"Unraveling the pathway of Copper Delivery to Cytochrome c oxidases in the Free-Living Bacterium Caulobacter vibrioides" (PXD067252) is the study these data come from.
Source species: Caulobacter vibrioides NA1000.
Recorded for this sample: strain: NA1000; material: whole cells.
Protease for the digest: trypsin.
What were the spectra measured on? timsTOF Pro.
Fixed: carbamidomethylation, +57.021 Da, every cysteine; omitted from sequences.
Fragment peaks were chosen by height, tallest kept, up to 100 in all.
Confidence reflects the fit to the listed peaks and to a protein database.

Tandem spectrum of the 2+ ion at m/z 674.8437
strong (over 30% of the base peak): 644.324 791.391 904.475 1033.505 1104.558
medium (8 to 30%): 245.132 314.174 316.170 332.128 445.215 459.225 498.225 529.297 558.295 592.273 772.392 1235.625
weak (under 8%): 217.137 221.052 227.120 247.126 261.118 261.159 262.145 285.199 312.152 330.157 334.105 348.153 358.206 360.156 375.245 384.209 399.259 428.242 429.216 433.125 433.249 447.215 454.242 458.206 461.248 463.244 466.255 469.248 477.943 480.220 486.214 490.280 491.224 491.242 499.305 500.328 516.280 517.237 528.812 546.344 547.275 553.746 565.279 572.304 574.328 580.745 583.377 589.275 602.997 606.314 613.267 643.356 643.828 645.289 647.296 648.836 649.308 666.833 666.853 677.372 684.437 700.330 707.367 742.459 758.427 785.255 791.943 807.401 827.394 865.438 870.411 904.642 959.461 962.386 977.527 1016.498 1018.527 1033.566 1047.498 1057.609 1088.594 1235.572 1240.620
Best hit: LMAELFPDVADK
Certainty: 0.99
Mods: none
Chemical formula: C61H97N13O19S
Calculated mass: 1347.6744 Da
Mass error: -1.2 ppm
Bond coverage: 7 of 11
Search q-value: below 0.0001
Source protein: TetR-family transcriptional regulator (CCNA_02745, A0A0H3CBC7)
Species: Caulobacter vibrioides
Precursor neutral mass: 1347.673 Da
Explained peaks: 547.275 -> y5, 644.324 -> y6, 791.391 -> y7, 904.475 -> y8, 1033.505 -> y9, 1104.558 -> y10, 245.132 -> b2, 316.170 -> b3, 445.215 -> b4, 558.295 -> b5, 1016.498 -> b9, 227.120 -> b2-H2O, 217.137 -> a2, 261.159 -> int(LF), 312.152 -> int(PDV), 332.128 -> int(MAE), 360.156 -> int(FPD), 459.225 -> int(FPDV)